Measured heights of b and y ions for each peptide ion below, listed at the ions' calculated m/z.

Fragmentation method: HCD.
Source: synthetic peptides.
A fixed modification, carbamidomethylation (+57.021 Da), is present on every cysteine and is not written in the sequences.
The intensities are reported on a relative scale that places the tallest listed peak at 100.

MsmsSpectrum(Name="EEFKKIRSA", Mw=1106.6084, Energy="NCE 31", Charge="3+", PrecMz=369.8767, peakList={177.087: (5, "y2"), 223.640: (2, "y4++"), 259.092: (2, "b2"), 287.687: (6, "y5++"), 333.188: (43, "y3"), 351.735: (26, "y6++"), 425.269: (17, "y7++"), 446.272: (92, "y4"), 466.272: (2, "b7++"), 489.790: (2, "y8++"), 509.788: (10, "b8++"), 574.367: (100, "y5"), 702.462: (15, "y6")})

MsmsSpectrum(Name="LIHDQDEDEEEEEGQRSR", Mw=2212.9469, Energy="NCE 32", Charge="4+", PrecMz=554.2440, peakList={175.119: (6, "y1"), 240.134: (3, "b4++"), 262.151: (3, "y2"), 302.170: (21, "y5++"), 304.164: (2, "b5++"), 361.677: (15, "b6++"), 364.234: (9, "b3"), 366.691: (19, "y6++"), 426.198: (6, "b7++"), 431.212: (38, "y7++"), 479.261: (10, "b4"), 483.712: (7, "b8++"), 495.734: (77, "y8++"), 560.255: (100, "y9++"), 607.320: (9, "b5"), 624.776: (62, "y10++"), 663.267: (8, "y16+++"), 682.290: (76, "y11++"), 700.962: (3, "y17+++"), 722.347: (28, "b6"), 746.811: (10, "y12++"), 804.324: (6, "y13++"), 851.389: (13, "b7"), 925.867: (3, "y15++"), 966.416: (16, "b8"), 1095.459: (4, "b9")})

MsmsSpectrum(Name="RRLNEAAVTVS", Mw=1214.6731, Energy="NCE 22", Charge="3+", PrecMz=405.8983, peakList={106.050: (21, "y1"), 205.118: (4, "y2"), 335.193: (1, "b5++"), 370.712: (2, "b6++"), 405.234: (4, "y4"), 406.230: (20, "b7++"), 455.764: (18, "b8++"), 506.288: (100, "b9++"), 547.309: (7, "y6"), 555.823: (52, "b10++"), 910.522: (1, "b8")})

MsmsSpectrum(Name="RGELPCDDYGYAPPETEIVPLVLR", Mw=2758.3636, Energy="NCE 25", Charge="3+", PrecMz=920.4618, peakList={175.119: (1, "y1"), 288.203: (1, "y2"), 299.208: (1, "y5++"), 343.172: (1, "b3"), 348.742: (1, "y6++"), 387.271: (1, "y3"), 456.257: (3, "b4"), 472.201: (1, "b8++"), 500.355: (1, "y4"), 553.309: (1, "b5"), 553.732: (1, "b9++"), 582.243: (4, "b10++"), 597.408: (7, "y5"), 633.377: (2, "y11++"), 663.775: (4, "b11++"), 681.903: (100, "y12++"), 696.477: (3, "y6"), 699.293: (5, "b12++"), 713.340: (1, "b6"), 717.422: (4, "y13++"), 747.820: (1, "b13++"), 796.346: (1, "b14++"), 809.561: (2, "y7"), 827.464: (1, "y15++"), 828.367: (1, "b7"), 860.867: (1, "b15++"), 911.391: (1, "b16++"), 938.603: (2, "y8"), 943.394: (2, "b8"), 975.912: (1, "b17++"), 1032.454: (1, "b18++"), 1039.651: (2, "y9"), 1081.989: (1, "b19++"), 1106.457: (1, "b9"), 1152.564: (1, "y20++"), 1163.479: (5, "b10"), 1168.694: (1, "y10"), 1265.746: (5, "y11"), 1326.542: (3, "b11"), 1362.799: (9, "y12"), 1397.579: (22, "b12"), 1433.836: (1, "y13"), 1720.727: (1, "b15")})